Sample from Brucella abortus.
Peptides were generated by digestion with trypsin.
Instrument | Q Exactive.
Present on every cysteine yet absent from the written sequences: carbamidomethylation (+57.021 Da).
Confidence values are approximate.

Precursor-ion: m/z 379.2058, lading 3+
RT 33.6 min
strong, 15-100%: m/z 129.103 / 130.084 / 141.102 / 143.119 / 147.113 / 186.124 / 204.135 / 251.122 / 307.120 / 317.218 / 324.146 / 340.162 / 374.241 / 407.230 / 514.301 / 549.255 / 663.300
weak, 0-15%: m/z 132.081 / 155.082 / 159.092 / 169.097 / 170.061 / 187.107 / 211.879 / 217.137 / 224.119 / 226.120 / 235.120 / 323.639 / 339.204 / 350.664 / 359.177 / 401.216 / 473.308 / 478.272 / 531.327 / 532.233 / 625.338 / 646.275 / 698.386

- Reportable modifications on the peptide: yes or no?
  No modification to report.

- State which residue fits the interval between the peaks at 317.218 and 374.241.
  Observed 57.023, residue mass 57.021, matched to glycine (G).

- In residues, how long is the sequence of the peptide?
  It has 11 residues.

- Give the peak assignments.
  y(1)-H2O = 129.103, y(1)-NH3 = 130.084, y(1) = 147.113, PG internal = 155.082, immonium W = 159.092, y(2)-H2O = 186.124, y(2)-NH3 = 187.107, y(2) = 204.135, PGA internal = 226.120, HP internal = 235.120, y(3) = 317.218, b(6)-NH3++ = 323.639, b(2) = 324.146, PGAN internal = 340.162, y(4) = 374.241, y(5) = 473.308, b(5) = 549.255, b(6)-NH3 = 646.275, b(6) = 663.300, y(8)-NH3 = 698.386

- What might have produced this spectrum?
  WHPGANVGLGK (prob. 99%)

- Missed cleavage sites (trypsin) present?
  No site was missed.

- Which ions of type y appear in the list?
  y1, y2, y3, y4 and y5.

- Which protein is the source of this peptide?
  Large ribosomal subunit protein bL27 (rpmA, Q8VW58), residues 45 to 55.

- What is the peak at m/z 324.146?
  m/z 324.146 = b(2); the first 2 residues (WH), charge 1+.